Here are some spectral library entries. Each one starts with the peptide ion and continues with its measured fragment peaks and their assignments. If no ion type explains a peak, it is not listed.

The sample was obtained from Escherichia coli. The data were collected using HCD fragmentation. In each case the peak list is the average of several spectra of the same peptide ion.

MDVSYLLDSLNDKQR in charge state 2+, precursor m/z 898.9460
136.076 14 Y immonium
175.120 19 y1
187.108 16 VS internal
244.130 12 DK internal
247.076 44 b2
251.103 13 SY internal
346.142 17 b3
415.165 20 b4-H2O
431.274 34 y3
433.177 15 b4
601.332 12 y10^2+
660.346 14 y5
726.378 13 y12^2+
773.435 14 y6
860.460 70 y7
975.487 82 y8
1088.572 100 y9
1201.657 68 y10
1364.725 31 y11
1451.756 29 y12
Probability correct: 99%